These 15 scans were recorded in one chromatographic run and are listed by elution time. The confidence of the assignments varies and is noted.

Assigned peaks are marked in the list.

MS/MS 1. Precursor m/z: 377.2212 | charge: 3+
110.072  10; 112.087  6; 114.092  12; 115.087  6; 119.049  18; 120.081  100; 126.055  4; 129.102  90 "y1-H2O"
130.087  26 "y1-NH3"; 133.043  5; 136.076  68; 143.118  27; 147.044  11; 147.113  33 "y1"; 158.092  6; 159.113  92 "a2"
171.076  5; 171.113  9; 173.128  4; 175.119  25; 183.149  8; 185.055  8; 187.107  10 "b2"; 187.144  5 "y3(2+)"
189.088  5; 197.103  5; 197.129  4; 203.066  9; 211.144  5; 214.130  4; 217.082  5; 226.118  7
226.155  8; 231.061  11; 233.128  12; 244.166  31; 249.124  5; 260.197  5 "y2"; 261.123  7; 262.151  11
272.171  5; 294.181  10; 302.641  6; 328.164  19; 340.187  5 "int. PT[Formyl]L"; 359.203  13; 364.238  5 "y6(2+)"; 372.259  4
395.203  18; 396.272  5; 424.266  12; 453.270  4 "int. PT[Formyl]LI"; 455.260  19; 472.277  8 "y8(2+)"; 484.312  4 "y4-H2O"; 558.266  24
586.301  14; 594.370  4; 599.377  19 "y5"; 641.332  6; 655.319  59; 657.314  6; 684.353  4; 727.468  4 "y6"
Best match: SVTDKPT[Formyl]LIK
Confidence in the match: more likely than not
Measured neutral mass: 1128.642 Da

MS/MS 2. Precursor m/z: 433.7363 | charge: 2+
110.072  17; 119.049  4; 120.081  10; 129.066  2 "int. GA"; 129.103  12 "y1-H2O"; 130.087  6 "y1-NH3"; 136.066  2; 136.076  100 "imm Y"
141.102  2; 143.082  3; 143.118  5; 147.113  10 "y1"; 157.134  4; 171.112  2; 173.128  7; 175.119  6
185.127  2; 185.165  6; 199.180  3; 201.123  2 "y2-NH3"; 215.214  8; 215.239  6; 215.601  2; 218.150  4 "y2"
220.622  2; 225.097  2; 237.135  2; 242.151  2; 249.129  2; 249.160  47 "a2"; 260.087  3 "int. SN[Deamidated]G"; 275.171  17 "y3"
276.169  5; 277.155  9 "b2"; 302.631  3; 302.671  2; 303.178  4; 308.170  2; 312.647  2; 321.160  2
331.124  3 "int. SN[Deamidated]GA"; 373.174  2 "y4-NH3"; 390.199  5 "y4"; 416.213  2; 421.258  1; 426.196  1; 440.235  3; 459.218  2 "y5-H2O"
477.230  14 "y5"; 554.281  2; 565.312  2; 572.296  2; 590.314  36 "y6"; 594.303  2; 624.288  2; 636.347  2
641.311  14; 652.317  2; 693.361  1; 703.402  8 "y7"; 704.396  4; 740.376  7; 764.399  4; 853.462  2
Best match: YLLSN[Deamidated]GAK
Confidence in the match: almost certain
Precursor error: +4.1 ppm | Measured neutral mass: 865.458 Da | Stretches of unproven order: none

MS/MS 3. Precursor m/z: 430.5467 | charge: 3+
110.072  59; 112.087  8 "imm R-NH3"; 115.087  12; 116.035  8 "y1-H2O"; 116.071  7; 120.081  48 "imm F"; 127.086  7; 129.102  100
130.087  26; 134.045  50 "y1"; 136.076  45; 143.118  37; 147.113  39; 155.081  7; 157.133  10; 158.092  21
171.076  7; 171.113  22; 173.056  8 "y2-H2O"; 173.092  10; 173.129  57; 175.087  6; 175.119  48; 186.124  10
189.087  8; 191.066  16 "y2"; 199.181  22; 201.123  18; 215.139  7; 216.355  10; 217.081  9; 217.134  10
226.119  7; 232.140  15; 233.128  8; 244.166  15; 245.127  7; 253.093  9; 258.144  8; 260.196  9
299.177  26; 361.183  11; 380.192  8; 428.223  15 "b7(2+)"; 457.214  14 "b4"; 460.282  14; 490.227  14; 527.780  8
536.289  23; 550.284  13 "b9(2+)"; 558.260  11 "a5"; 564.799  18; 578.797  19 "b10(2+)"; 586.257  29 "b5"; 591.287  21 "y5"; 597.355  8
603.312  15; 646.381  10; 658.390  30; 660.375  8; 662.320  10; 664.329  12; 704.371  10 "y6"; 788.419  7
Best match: GRENEIRPFGD
Confidence in the match: almost certain
Precursor error: +1.7 ppm | Measured neutral mass: 1288.618 Da | Stretches of unproven order: G1-N4, P8-F9

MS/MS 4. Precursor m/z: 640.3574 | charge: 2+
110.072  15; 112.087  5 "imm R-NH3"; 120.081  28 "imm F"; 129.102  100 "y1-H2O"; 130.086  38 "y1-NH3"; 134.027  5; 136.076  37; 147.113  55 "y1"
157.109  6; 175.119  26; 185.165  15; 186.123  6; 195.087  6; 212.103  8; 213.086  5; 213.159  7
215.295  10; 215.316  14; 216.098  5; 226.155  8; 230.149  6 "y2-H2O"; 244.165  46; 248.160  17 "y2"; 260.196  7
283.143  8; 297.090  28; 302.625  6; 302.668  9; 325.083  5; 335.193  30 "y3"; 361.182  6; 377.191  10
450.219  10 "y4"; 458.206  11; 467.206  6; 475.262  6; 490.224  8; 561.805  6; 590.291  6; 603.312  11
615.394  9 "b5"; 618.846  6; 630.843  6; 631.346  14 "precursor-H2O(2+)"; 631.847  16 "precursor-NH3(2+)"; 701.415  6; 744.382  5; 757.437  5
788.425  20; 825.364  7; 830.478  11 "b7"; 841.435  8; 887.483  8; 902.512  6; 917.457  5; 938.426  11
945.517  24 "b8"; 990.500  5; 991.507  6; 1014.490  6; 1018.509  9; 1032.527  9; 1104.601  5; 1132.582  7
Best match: RLVFVTNN[Deamidated]STK
Confidence in the match: almost certain
Precursor error: +5.5 ppm | Measured neutral mass: 1278.700 Da | Stretches of unproven order: R1-V5, T6-N7

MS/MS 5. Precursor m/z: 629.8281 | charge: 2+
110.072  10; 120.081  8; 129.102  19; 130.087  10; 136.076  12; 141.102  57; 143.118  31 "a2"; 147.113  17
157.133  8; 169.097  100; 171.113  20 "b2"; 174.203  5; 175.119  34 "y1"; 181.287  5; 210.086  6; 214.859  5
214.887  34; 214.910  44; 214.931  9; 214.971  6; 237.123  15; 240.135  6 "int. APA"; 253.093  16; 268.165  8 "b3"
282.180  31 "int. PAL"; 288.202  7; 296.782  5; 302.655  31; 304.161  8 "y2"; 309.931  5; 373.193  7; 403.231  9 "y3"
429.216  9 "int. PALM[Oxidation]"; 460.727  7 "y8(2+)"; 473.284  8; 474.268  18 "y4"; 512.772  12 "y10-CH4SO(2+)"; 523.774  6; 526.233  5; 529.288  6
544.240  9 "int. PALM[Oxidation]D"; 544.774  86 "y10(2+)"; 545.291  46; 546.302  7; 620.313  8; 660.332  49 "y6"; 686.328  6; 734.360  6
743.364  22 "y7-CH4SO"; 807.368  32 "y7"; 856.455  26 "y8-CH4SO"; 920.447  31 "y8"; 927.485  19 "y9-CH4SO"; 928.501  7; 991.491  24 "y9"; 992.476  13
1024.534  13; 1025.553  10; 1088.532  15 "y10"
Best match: VAPALM[Oxidation]DAAVER
Confidence in the match: almost certain
Precursor error: +2.3 ppm | Measured neutral mass: 1257.642 Da | Stretches of unproven order: V1-A2, D7-A8

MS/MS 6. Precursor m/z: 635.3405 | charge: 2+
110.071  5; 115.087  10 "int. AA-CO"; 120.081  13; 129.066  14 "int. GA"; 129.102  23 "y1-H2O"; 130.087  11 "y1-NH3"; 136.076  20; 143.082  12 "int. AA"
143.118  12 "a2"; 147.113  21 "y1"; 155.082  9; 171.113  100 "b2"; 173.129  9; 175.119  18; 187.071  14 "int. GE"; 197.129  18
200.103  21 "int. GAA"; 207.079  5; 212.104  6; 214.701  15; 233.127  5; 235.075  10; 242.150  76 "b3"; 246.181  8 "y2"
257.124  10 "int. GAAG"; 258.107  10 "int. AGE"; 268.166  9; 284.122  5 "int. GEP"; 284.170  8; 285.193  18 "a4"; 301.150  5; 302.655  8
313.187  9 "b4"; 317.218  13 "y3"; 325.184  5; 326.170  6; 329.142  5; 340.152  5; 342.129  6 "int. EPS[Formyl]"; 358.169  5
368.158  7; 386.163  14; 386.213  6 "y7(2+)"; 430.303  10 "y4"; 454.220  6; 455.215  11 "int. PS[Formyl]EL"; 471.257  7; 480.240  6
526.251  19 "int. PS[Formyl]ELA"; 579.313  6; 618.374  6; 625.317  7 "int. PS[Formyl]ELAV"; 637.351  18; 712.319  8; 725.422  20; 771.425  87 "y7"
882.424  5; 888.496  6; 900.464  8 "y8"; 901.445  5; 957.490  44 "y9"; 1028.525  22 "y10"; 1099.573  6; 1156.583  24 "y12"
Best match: IGAAGEPS[Formyl]ELAVK
Confidence in the match: highly likely
Precursor error: +4.1 ppm | Measured neutral mass: 1268.666 Da | Stretches of unproven order: P7-E9

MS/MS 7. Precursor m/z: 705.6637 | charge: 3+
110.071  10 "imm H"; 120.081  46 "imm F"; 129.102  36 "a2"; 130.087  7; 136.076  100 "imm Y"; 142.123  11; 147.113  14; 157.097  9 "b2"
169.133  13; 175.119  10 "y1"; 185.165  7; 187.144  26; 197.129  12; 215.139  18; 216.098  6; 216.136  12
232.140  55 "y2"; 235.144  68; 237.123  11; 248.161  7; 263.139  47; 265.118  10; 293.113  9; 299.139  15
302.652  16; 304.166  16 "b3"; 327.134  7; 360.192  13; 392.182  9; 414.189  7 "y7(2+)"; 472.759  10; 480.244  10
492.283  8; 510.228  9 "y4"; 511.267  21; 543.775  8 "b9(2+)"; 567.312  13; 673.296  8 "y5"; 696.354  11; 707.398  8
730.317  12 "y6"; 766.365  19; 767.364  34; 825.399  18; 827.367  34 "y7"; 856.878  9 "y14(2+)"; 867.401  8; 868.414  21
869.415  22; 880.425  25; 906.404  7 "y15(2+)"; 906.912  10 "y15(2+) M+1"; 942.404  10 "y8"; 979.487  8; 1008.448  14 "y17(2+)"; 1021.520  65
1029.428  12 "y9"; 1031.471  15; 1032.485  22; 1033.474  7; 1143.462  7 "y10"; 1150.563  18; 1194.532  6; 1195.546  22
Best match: VGFVFREHNSS[Formyl]PGYYDGR
Confidence in the match: more likely than not
Alternatives: VGFVFREHNS[Formyl]SPGYYDGR - less likely
Too few site-determining ions to place the modification firmly.
Measured neutral mass: 2113.969 Da

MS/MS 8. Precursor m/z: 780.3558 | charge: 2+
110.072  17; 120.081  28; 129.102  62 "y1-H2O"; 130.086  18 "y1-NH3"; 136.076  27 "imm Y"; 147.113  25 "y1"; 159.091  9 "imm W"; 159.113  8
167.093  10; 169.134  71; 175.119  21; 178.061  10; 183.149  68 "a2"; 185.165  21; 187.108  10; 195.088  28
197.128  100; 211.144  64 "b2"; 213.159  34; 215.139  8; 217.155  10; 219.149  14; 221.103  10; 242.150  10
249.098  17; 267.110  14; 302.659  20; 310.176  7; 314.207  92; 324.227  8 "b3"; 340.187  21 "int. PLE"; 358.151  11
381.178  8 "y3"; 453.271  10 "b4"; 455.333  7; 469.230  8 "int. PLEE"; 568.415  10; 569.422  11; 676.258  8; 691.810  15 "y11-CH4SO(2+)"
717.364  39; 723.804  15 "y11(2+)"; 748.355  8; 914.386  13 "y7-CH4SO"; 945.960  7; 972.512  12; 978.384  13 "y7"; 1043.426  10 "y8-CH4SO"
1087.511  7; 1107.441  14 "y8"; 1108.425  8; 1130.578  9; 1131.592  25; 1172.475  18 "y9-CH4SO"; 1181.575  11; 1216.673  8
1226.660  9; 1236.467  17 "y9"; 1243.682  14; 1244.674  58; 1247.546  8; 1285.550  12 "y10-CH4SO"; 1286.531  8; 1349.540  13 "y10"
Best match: LPLEESYW[Dioxidation]ESM[Oxidation]K
Confidence in the match: highly likely
Precursor error: +7.0 ppm | Measured neutral mass: 1558.697 Da | Stretches of unproven order: S6-E9, S10-M11

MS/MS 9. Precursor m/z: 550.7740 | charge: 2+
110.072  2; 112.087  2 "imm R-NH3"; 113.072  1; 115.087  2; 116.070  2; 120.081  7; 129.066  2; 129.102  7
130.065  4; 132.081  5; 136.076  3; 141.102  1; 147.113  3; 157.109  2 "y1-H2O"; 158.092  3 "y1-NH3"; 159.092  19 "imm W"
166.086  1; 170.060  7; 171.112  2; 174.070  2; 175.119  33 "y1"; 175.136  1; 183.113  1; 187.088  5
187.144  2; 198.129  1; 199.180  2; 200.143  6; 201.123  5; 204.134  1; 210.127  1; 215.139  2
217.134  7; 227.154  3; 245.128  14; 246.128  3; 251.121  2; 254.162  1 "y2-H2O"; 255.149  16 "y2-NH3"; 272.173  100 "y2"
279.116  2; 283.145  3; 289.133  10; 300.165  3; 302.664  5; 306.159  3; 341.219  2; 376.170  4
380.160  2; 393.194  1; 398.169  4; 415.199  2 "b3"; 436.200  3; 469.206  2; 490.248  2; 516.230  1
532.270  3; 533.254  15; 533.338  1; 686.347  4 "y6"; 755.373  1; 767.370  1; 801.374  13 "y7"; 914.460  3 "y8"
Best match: WIDALS[Formyl]DPR
Confidence in the match: highly likely
Precursor error: +3.3 ppm | Measured neutral mass: 1099.533 Da | Stretches of unproven order: A4-D7

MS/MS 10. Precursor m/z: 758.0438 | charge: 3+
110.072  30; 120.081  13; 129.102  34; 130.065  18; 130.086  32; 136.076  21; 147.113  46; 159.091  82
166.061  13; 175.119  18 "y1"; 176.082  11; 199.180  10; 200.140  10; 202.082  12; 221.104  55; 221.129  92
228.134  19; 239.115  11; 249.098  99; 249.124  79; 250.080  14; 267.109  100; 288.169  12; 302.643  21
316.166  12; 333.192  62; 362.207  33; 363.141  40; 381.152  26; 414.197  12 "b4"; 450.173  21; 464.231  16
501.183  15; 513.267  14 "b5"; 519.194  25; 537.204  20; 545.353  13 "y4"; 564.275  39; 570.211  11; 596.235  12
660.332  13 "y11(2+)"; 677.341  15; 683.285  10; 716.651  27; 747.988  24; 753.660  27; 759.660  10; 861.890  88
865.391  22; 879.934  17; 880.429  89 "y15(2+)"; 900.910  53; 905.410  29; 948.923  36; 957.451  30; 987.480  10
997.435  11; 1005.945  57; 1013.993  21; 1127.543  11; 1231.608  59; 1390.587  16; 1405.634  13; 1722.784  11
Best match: ADLNVPLDDSQN[Deamidated]ITDDTRIR
Confidence in the match: about even
Alternatives: ADLNVPLDDSQ[Deamidated]NITDDTRIR - less likely
Too few site-determining ions to place the modification firmly.
Measured neutral mass: 2271.110 Da

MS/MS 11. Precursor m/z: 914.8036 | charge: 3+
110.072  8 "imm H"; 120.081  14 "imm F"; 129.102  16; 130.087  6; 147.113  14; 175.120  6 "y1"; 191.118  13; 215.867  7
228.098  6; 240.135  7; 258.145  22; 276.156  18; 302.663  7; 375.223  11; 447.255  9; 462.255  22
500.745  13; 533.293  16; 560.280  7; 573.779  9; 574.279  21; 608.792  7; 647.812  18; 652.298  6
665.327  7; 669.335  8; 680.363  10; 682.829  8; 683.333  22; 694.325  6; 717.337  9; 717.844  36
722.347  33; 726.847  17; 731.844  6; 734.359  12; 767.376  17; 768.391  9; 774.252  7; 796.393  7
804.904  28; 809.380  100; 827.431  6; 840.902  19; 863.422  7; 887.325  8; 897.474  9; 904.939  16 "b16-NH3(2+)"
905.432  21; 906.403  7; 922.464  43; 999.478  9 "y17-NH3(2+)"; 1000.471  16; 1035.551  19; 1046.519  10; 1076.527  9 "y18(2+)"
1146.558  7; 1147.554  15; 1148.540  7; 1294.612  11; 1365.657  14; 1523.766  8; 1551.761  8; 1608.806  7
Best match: NKLYAHFVTAPNPEWGRDEEVLR at M+1
Confidence in the match: about even
Measured neutral mass: 2741.389 Da (M+1 peak)

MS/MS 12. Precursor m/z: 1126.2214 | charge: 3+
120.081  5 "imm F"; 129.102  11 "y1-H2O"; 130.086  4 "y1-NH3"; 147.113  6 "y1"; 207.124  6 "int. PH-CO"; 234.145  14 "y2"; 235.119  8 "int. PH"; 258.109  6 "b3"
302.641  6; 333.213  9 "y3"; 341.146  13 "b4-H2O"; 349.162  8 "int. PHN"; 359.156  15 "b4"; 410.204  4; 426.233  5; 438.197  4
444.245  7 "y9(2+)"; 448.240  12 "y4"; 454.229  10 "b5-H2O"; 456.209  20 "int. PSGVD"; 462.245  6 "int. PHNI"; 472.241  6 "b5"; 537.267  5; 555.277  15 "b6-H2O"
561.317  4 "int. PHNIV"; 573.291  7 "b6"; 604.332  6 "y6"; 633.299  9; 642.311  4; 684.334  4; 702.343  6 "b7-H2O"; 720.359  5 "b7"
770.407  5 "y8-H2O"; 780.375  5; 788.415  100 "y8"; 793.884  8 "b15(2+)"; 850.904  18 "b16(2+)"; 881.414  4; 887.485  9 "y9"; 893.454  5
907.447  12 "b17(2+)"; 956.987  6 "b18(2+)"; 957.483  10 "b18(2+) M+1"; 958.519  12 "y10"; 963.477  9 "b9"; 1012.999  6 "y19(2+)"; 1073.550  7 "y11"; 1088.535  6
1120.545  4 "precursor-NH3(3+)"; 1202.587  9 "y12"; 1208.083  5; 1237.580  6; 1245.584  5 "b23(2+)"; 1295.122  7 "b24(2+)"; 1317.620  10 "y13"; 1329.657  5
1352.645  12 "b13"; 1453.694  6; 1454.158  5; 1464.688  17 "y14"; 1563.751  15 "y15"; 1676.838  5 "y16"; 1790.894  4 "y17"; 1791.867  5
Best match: AGETITFKN[Deamidated]NAGFPHNIVFDEDAVPSGVDVSK
Confidence in the match: more likely than not
Alternatives: AGETITFKNN[Deamidated]AGFPHNIVFDEDAVPSGVDVSK - less likely
Too few site-determining ions to place the modification firmly.
Measured neutral mass: 3375.642 Da

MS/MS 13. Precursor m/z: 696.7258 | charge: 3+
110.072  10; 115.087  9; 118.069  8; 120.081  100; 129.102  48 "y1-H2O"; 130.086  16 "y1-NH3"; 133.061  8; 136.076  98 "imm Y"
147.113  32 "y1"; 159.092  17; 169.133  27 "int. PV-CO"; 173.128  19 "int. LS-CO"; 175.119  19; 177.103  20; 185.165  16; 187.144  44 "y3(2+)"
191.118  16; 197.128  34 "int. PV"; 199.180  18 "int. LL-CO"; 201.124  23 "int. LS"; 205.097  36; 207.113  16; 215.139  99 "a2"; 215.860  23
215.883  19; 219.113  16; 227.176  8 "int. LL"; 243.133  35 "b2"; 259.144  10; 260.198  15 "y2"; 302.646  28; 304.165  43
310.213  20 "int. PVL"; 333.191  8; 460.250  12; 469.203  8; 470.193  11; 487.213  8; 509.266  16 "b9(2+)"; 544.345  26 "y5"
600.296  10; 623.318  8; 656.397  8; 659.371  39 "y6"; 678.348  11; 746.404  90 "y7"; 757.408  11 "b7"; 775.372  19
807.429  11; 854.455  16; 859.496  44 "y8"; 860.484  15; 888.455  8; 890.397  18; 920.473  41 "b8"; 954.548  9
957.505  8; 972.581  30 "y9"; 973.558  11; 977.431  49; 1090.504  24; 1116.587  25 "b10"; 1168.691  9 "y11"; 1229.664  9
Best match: IEGDKTLYPVLLSN[Deamidated]GNLIK
Confidence in the match: almost certain
Precursor error: +2.0 ppm | Measured neutral mass: 2087.156 Da | Stretches of unproven order: I1-E2, G3-L7, G15-N16

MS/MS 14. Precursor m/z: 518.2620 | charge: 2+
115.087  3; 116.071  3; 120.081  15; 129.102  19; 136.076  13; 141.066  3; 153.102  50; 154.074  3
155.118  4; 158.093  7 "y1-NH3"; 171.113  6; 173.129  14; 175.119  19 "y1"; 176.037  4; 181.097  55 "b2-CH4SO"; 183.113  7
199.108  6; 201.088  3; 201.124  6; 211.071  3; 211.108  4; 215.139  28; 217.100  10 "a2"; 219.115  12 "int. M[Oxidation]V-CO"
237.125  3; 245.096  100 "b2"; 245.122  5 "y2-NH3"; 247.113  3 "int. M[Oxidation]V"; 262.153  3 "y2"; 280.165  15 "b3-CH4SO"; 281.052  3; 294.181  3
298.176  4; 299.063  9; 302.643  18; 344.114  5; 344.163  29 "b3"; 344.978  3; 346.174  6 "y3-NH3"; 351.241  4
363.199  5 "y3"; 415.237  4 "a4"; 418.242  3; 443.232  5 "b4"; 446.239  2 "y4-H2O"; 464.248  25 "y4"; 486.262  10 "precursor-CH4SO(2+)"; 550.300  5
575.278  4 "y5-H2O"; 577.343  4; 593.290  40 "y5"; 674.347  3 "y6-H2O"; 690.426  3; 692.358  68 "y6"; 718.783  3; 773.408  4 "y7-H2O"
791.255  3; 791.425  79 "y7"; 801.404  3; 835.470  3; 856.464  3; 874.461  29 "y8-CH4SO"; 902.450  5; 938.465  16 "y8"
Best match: PM[Oxidation]VVETTSR
Confidence in the match: almost certain
Precursor error: +2.7 ppm | Measured neutral mass: 1034.509 Da | Stretches of unproven order: none

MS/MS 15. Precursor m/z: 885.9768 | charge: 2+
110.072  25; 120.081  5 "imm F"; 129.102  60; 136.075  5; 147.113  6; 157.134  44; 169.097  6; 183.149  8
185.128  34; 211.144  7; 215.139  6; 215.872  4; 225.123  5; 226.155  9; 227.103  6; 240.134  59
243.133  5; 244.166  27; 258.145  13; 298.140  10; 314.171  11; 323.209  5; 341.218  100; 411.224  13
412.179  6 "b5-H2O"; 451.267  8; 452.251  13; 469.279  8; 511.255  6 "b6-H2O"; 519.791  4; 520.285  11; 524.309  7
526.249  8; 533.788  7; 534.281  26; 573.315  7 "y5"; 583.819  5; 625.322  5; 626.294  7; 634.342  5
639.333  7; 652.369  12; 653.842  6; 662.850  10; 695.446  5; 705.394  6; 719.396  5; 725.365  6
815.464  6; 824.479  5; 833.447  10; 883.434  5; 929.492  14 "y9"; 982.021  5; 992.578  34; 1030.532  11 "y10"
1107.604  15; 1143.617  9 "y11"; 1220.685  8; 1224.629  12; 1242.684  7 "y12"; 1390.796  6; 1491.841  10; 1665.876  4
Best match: EGGSVVVLTGAVT[Formyl]PPGFR
Confidence in the match: less likely
Measured neutral mass: 1769.939 Da

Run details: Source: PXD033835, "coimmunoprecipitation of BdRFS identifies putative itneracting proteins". The biological material was derived from Brachypodium distachyon. The study looks for proteins that interact with the Brachypodium distachyon Regulator of Stress and Flowering protein (BdRFS) in healthy leaf tissue. An N-terminally His-SUMO-tagged BdRFS, truncated by its first 45 residues to make it soluble, was used as bait for co-immunoprecipitation, and the eluted proteins were identified by LC-MS/MS. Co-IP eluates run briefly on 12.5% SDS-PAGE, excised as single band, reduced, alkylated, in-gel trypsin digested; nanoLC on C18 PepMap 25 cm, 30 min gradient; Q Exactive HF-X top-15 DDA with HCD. Recorded for this sample: material: leaf; health: healthy; extract: co-immunoprecipitation eluate, in-gel trypsin digest. Peptides were produced with trypsin as the protease. The experiment used HCD for fragmentation.